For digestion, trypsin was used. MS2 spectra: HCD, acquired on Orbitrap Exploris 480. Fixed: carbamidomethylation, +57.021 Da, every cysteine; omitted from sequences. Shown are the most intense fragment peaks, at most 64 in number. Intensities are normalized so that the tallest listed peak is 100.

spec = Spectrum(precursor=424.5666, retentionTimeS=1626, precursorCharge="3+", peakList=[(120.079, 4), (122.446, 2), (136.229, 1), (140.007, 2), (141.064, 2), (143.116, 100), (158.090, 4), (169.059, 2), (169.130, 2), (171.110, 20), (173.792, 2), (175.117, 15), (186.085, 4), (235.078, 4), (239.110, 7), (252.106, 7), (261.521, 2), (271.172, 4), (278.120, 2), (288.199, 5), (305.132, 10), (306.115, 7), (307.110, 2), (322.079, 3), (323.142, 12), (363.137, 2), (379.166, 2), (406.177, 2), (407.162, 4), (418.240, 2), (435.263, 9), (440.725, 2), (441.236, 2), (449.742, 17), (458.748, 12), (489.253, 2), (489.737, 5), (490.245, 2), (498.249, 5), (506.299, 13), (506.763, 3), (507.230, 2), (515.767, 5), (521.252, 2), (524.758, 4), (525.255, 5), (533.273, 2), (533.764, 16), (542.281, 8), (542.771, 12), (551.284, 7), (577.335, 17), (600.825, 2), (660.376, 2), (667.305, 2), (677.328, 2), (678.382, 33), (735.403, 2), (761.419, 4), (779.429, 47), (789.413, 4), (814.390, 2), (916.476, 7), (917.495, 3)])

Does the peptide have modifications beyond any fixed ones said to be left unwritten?
No reportable modification.

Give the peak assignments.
{"y1 +R": 175.117, "y2 +I": 288.199, "y3 +F": 435.263, "y4 +A": 506.299, "y5 +A": 577.335, "y6 +T": 678.382, "y7 +T": 779.429, "y8 +H": 916.476, "y8²⁺": 458.748, "y9²⁺ +N": 515.767, "y10²⁺ +A": 551.284, "y11²⁺ +V": 600.825, "b2 +AV": 171.110, "y1-NH3": 158.090, "y2-NH3": 271.172, "y3-NH3": 418.240, "y6-H2O": 660.376, "y7-H2O": 761.419, "y8-H2O²⁺": 449.742, "y9-H2O²⁺": 506.763, "y10-H2O²⁺": 542.281, "y10-NH3²⁺": 542.771, "b7-H2O": 677.328, "a2": 143.116, "int AN": 186.085, "int HT": 239.110, "int NH": 252.106, "int ANH": 323.142, "immonium F": 120.079}

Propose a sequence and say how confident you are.
AVANHTTAAFIR
Est. probability: 99%

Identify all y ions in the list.
y1, y2, y3, y4, y5, y6, y7, y8, y9, y10 and y11.

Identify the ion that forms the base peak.
Ion: a2. m/z: 143.116. Corresponds to the first 2 residues (AV), charge 1+, minus CO.

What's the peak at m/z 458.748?
m/z 458.748 is due to y8²⁺, that is, the last 8 residues (HTTAAFIR), charge 2+.

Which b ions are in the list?
b2.